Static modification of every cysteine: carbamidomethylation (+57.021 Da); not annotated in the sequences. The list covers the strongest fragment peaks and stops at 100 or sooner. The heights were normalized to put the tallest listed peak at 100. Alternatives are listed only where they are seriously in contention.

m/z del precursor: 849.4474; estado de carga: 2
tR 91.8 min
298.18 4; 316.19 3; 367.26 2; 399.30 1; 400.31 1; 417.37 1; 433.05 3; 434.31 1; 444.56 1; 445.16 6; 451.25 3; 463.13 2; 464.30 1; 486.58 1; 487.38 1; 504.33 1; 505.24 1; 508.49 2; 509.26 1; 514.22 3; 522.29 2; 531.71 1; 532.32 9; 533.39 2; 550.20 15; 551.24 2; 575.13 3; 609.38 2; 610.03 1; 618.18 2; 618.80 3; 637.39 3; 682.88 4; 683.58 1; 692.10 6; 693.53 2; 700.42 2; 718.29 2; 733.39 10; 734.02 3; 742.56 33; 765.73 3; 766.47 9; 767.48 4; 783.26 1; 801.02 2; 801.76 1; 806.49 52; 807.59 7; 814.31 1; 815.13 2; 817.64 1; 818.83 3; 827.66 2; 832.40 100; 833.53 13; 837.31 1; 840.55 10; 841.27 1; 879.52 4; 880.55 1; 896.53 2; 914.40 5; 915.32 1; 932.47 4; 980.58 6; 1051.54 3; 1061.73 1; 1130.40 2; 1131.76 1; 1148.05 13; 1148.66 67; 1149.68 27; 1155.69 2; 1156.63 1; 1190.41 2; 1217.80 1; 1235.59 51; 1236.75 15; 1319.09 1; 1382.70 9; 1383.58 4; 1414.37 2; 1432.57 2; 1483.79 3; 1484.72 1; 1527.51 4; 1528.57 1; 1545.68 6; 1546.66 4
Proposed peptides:
- DVTFSPATIEEELIK(+6.02) (confident)
Modified residues: a heavy SILAC label on K15
Calculated monoisotopic mass: 1696.8867 Da
Mass error: -3.8 ppm
Cleavages seen: 11 of 14
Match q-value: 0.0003
Fragment ions: 1148.66 y10, 1235.59 y11, 742.56 y13²⁺, 1149.68 y10 isotope, 1236.75 y11 isotope, 550.20 b5, 733.39 y13-H2O²⁺, 840.55 precursor-H2O²⁺, 532.32 b5-H2O, 1382.70 y12, 766.47 y6, 980.58 y8, 1545.68 b14, 445.16 b4-H2O, 692.10 y12²⁺, 914.40 b9-H2O, 1546.66 b14 isotope, 879.52 y7, 682.88 y12-H2O²⁺, 1383.58 y12 isotope, 298.18 b3-H2O, 932.47 b9, 767.48 y6 isotope, 1483.79 y13, 637.39 y5, 1051.54 y9, 316.19 b3, 533.39 b5-H2O isotope, 1432.57 b13, 551.24 b5 isotope, 1484.72 y13 isotope, 915.32 b9-H2O isotope, 880.55 y7 isotope

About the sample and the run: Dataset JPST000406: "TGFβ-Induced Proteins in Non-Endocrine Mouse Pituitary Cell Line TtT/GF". Organism: Mus musculus. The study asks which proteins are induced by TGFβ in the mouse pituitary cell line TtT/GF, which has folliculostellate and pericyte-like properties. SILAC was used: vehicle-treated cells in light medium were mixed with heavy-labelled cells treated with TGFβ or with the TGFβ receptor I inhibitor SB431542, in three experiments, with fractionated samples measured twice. Sample conditions: strain: TtT/GF; material: cultured cells; silac mix: vehicle (light) and TGFβ (heavy); fraction: fraction 1. Proteins were proteolysed with trypsin. The spectra were recorded on LTQ Orbitrap. The fragment scans are low resolution (about ±0.5 m/z).